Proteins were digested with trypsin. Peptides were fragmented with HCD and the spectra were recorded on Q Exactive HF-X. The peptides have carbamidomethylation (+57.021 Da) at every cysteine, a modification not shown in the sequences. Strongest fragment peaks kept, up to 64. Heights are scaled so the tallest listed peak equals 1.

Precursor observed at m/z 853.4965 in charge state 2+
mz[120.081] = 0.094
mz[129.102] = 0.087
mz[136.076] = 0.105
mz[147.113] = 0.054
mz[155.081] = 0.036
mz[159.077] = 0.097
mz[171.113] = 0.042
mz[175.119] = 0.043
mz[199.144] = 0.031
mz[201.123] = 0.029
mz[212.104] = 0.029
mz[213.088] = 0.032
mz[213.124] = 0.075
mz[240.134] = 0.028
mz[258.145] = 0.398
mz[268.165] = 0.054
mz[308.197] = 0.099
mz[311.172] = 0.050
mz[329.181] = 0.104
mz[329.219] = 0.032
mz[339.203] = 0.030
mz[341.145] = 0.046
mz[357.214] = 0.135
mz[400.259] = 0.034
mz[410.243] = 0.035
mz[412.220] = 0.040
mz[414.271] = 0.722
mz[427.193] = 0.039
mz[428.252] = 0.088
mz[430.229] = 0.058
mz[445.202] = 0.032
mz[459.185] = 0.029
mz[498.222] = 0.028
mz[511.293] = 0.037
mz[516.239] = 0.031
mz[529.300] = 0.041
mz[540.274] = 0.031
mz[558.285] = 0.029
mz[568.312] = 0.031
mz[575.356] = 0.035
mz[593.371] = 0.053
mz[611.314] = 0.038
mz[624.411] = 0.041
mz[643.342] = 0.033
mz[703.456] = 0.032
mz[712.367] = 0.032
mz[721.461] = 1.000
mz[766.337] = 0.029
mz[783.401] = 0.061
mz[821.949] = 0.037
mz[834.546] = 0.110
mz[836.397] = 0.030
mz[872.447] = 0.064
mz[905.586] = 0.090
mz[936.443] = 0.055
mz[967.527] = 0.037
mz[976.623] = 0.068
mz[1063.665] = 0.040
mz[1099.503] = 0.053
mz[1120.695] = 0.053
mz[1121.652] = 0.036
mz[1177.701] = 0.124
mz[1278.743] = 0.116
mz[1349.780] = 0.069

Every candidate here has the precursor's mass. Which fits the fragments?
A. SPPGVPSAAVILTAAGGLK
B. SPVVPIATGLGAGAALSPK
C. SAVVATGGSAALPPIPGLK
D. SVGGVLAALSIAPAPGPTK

C, peptide SAVVATGGSAALPPIPGLK.

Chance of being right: 0.99
Peaks accounted for: 147.113 (y1); 414.271 (y4); 624.411 (y6); 721.461 (y7); 834.546 (y8); 905.586 (y9); 976.623 (y10); 1177.701 (y13); 1278.743 (y14); 1349.780 (y15); 159.077 (b2); 258.145 (b3); 357.214 (b4); 428.252 (b5); 529.300 (b6); 643.342 (b8); 872.447 (b11); 129.102 (y1-H2O); 240.134 (b3-H2O); 339.203 (b4-H2O); 410.243 (b5-H2O); 511.293 (b6-H2O); 568.312 (b7-H2O); 712.367 (b9-H2O); 783.401 (b10-H2O); 967.527 (b12-H2O); 329.219 (a4); 400.259 (a5); 155.081 (int PG); 171.113 (int AV); 199.144 (int VV); 268.165 (int IPG); 308.197 (int LPP); 329.181 (int VATG); 575.356 (int PPIPGL)